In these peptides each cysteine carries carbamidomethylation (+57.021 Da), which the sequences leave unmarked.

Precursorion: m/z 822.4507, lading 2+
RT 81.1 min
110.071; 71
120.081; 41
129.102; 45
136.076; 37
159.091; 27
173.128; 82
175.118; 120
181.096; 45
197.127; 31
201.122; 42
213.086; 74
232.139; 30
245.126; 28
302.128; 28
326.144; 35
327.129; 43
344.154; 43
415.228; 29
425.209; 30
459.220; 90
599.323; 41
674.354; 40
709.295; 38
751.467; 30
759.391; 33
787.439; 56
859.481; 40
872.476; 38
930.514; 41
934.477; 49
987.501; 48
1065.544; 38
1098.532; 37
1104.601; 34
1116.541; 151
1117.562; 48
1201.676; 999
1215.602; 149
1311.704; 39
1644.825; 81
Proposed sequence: QTNVPFGLIISPMAR
How sure: 90%
Other contenders: n/a
Theoretical neutral mass: 1642.8865 Da
Mass error: +0.2 ppm
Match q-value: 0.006
Protein: Protein transport protein Sec24C (LOC409439, A0A7M7MSD0)
Position in protein: 593-607
Precursor neutral mass: 1642.887 Da
Fragment assignments: {"y1": 175.118, "y6": 674.354, "y7": 787.439, "y10": 1104.601, "y11": 1201.676, "b3": 344.154, "b2-NH3": 213.086, "b3-H2O": 326.144, "b3-NH3": 327.129, "b4-H2O": 425.209, "internal VP": 197.127, "internal PF": 245.126, "internal PFGL": 415.228, "immonium F": 120.081}
Probable co-eluting peptide: LSTEVEDLQIEVDR [z=2] - b2 201.122, y6 759.391, y7 872.476, y8 987.501, y9 1116.541

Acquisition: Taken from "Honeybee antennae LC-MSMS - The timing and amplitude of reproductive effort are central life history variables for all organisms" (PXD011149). The sample derives from Apis mellifera. The proteins underwent trypsin digestion. MS instrument: Q Exactive.